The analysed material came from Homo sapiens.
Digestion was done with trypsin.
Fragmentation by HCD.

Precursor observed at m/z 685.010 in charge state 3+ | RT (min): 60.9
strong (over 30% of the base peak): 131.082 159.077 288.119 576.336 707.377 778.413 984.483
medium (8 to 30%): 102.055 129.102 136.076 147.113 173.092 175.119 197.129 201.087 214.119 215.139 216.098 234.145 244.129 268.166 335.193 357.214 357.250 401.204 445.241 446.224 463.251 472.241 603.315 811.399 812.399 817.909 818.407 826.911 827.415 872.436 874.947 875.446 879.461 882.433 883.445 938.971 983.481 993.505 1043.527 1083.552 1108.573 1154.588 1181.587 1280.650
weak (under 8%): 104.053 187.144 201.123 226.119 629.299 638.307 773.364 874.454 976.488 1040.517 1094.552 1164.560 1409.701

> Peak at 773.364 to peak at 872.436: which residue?
Subtraction gives 99.072, which matches the residue mass of valine (V) (99.068).

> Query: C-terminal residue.
K, lysine.

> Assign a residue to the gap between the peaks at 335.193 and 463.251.
The step is 128.058; glutamine (Q) has residue mass 128.059 and matches it.

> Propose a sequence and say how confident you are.
SAELN[Deamidated]KEVSTNTAMIQTSK [confident, 99%]

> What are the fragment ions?
102.06 = Imm-E, 104.05 = Imm-M, 129.10 = y1-H2O, 131.08 = a2, 147.11 = y1, 159.08 = b2, 173.09 = int TA, 201.09 = int AE, 216.10 = int TN, 234.15 = y2, 244.13 = int N[Deamidated]K, 288.12 = b3, 335.19 = y3, 357.21 = int LN[Deamidated]K, 401.20 = b4, 445.24 = y4-H2O, 446.22 = y4-NH3, 463.25 = y4, 472.24 = int N[Deamidated]KEV, 576.34 = y5, 629.30 = b12-H2O²⁺, 638.31 = b12²⁺, 707.38 = y6, 773.36 = b7, 778.41 = y7, 817.91 = y15-H2O²⁺, 818.41 = y15-H2O²⁺ isotope, 826.91 = y15²⁺, 827.42 = y15²⁺ isotope, 872.44 = b8, 874.45 = y16-H2O²⁺, 874.95 = y16-NH3²⁺, 875.45 = y16-NH3²⁺ isotope, 879.46 = y8, 938.97 = y17-H2O²⁺, 993.51 = y9, 1094.55 = y10, 1164.56 = y11-NH3, 1181.59 = y11, 1280.65 = y12, 1409.70 = y13

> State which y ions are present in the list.
y1, y2, y3, y4, y5, y6, y7, y8, y9, y10, y11, y12, y13 and y15.

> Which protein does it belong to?
Keratin, type I cytoskeletal 13 (KRT13, P13646), residues 300 to 318.